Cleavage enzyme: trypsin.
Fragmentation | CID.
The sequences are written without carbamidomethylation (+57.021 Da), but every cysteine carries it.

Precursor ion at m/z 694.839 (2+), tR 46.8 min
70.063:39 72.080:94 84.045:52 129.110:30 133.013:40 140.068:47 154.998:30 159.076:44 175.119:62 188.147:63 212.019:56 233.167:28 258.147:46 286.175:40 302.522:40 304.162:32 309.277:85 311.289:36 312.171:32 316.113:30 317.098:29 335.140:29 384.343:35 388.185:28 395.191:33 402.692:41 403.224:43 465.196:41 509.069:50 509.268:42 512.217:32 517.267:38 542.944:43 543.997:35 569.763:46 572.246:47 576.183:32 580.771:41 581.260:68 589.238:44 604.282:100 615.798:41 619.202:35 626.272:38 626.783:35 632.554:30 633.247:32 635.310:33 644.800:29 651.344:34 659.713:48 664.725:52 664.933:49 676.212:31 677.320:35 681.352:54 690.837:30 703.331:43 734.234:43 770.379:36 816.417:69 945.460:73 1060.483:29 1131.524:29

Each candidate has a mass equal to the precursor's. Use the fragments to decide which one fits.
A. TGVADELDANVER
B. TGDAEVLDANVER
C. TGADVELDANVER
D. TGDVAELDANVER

A (TGVADELDANVER). Matched fragment ions of the b and y series: 12 for A, 8 for B, 9 for C and 9 for D.

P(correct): 0.99
Matched peaks:
mz,ion
72.08,Imm-V
84.05,Imm-E-H2O
159.08,b2
175.12,y1
258.15,b3
304.16,y2
316.11,int(ADE)
403.22,y3
517.27,y4
615.80,y11++
635.31,y12-H2O++
703.33,y6
816.42,y7
945.46,y8
1060.48,y9
1131.52,y10